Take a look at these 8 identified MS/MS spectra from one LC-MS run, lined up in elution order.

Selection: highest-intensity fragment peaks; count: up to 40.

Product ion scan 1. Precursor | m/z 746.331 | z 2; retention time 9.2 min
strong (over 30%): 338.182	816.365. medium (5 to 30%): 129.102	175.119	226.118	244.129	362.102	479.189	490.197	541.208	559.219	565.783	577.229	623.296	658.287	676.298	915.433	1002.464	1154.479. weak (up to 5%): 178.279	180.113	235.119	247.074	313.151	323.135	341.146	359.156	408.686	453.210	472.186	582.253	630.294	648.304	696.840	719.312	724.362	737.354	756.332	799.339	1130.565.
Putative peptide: MDDKSVPHEDYR
Match probability: 99%
Calculated mass: 1490.6460 Da | Share of listed intensity explained: 84% | Cleavages seen: 10 of 11
Peak annotations:
175.119 y1
338.182 y2
453.210 y3
582.253 y4
719.312 y5
816.365 y6
408.686 y6^2+
915.433 y7
1002.464 y8
1130.565 y9
565.783 y9^2+
623.296 y10^2+
247.074 b2
362.102 b3
490.197 b4
577.229 b5
676.298 b6
1154.479 b10
799.339 y6-NH3
472.186 b4-H2O
559.219 b5-H2O
658.287 b6-H2O
648.304 a6
235.119 int. PH
244.129 int. DK
359.156 int. DDK
479.189 int. PHED

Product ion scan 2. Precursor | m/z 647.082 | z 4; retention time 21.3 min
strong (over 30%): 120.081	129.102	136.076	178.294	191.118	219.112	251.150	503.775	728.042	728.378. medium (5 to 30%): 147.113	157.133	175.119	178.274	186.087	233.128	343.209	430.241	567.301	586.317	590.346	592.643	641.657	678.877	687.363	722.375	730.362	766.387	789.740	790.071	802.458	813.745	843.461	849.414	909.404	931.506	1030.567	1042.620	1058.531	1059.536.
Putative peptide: FAANPNQNKNMALLSQLYHSPAR
Match probability: 90%
Calculated mass: 2584.2969 Da | Share of listed intensity explained: 51% | Cleavages seen: 9 of 22
Peak annotations:
175.119 y1
343.209 y3
430.241 y4
567.301 y5
730.362 y6
1058.531 y9
586.317 y10^2+
728.042 y19^3+
789.740 y21^3+
219.112 b2
191.118 a2
186.087 int. AN
120.081 Imm-F
136.076 Imm-Y
728.378 y19^3+ isotope
790.071 y21^3+ isotope
1059.536 y9 isotope

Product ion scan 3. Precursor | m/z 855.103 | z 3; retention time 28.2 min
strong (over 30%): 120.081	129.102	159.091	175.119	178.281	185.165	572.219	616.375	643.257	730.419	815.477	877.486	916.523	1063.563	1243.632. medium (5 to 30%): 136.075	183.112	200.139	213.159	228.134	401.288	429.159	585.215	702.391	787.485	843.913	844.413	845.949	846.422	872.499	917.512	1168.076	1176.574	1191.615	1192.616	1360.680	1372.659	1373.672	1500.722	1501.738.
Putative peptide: VIADRFITPDDEQWFNSQLIR
Match probability: 99%
Calculated mass: 2562.2867 Da | Share of listed intensity explained: 66% | Cleavages seen: 12 of 20
Peak annotations:
175.119 y1
401.288 y3
616.375 y5
730.419 y6
877.486 y7
1063.563 y8
1191.615 y9
213.159 b2
702.391 b6
815.477 b7
916.523 b8
1243.632 b11
1372.659 b12
1500.722 b13
843.913 b14^2+
185.165 a2
787.485 a7
429.159 int. TPDD
585.215 int. PDDEQ
120.081 Imm-F
159.091 Imm-W
844.413 b14^2+ isotope
1192.616 y9 isotope
1373.672 b12 isotope

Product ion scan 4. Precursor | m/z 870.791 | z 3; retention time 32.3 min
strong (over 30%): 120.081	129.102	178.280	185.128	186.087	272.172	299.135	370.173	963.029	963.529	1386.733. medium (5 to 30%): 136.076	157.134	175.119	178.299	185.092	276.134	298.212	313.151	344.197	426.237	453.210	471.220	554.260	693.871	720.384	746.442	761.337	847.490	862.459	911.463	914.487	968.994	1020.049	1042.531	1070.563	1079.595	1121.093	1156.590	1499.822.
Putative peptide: [+42.0106]-AANATTNPSQLLPLELVDKC[+57.0215]IGSR
Match probability: 90%
Calculated mass: 2609.3483 Da | Share of listed intensity explained: 57% | Cleavages seen: 10 of 23
Peak annotations:
175.119 y1
720.384 y6
1386.733 y12
693.871 y12^2+
1499.822 y13
963.029 y17^2+
1020.049 y18^2+
1070.563 y19^2+
1121.093 y20^2+
185.092 b2
299.135 b3
370.173 b4
471.220 b5
862.459 y15-NH3^2+
453.210 b5-H2O
554.260 b6-H2O
186.087 int. AN
313.151 int. TNP
426.237 int. PSQL
963.529 y17^2+ isotope

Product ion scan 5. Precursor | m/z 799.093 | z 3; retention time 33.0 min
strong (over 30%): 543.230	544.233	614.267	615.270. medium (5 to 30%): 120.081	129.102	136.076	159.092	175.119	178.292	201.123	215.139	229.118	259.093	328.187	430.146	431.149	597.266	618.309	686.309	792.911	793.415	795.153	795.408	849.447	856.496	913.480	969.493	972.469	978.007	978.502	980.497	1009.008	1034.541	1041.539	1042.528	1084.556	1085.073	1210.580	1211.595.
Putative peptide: DLVLEQIPEIWDRLERENK
Match probability: 90%
Calculated mass: 2394.2543 Da | Share of listed intensity explained: 34% | Cleavages seen: 6 of 18
Peak annotations:
792.911 y12^2+
849.447 y13^2+
913.480 y14^2+
978.007 y15^2+
1034.541 y16^2+
229.118 b2
328.187 b3
129.102 y1-H2O
1041.539 y8-H2O
1042.528 y8-NH3
969.493 y15-NH3^2+
795.408 b13-H2O^2+
201.123 a2
793.415 precursor-NH3^3+
159.092 Imm-W
978.502 y15^2+ isotope

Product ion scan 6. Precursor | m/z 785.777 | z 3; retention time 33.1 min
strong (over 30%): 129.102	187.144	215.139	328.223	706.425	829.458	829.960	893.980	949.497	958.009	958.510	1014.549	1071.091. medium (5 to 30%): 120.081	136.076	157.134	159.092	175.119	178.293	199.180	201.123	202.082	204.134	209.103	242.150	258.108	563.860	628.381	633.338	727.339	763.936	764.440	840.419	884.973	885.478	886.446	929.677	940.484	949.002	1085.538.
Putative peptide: TLIIQEMDGVEPVLYPLLRR
Match probability: 90%
Calculated mass: 2354.3032 Da | Share of listed intensity explained: 75% | Cleavages seen: 9 of 19
Peak annotations:
175.119 y1
563.860 y9^2+
628.381 y10^2+
706.425 y12^2+
763.936 y13^2+
893.980 y15^2+
958.009 y16^2+
1014.549 y17^2+
1071.091 y18^2+
215.139 b2
328.223 b3
884.973 y15-H2O^2+
949.002 y16-H2O^2+
949.497 y16-NH3^2+
187.144 a2
242.150 int. IQ
258.108 int. QE
136.076 Imm-Y
764.440 y13^2+ isotope
885.478 y15-H2O^2+ isotope
958.510 y16^2+ isotope

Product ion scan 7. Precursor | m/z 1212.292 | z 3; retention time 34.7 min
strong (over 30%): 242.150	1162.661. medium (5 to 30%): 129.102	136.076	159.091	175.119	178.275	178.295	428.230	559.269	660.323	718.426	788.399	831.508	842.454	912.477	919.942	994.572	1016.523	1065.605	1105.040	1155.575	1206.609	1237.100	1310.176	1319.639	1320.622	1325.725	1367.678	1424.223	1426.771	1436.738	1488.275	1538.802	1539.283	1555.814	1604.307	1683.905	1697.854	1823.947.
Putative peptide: IQWMTKLDSTDIYNELKETYPAYLPLYVAR
Match probability: 99%
Calculated mass: 3633.8429 Da | Share of listed intensity explained: 79% | Cleavages seen: 19 of 29
Peak annotations:
175.119 y1
718.426 y6
831.508 y7
994.572 y8
1065.605 y9
1162.661 y10
1325.725 y11
1426.771 y12
1555.814 y13
1683.905 y14
842.454 y14^2+
1310.176 y22^2+
1367.678 y23^2+
1424.223 y24^2+
1488.275 y25^2+
1538.802 y26^2+
1604.307 y27^2+
242.150 b2
428.230 b3
559.269 b4
660.323 b5
1016.523 b8
1319.639 b11
919.942 b15^2+
1105.040 b18^2+
1155.575 b19^2+
1237.100 b20^2+
1206.609 precursor-NH3^3+
136.076 Imm-Y
159.091 Imm-W

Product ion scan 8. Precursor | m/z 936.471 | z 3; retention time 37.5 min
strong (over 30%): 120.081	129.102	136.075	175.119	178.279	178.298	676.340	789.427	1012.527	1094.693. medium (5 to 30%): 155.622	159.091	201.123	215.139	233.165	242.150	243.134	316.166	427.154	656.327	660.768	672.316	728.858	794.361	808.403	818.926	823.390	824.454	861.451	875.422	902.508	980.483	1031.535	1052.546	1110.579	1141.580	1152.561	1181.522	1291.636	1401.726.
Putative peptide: AEVNRIESLEFLDEMELLEQLMR
Match probability: 90%
Calculated mass: 2806.3881 Da | Share of listed intensity explained: 32% | Cleavages seen: 10 of 22
Peak annotations:
175.119 y1
676.340 y5
789.427 y6
902.508 y7
1031.535 y8
1291.636 y10
1012.527 b9
1141.580 b10
1401.726 b12
823.390 b14^2+
120.081 Imm-F

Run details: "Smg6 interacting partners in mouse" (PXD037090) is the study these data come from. The biological material was derived from Mus musculus. Recorded for this sample: material: chromatoid body from testis; genotype: Smg6 germ-cell conditional knockout (Ngn3-Cre); extract: DDX4 immunoprecipitation (chromatoid body isolation). The peptides result from digestion with trypsin. Run on LTQ Orbitrap Elite, fragmented with HCD.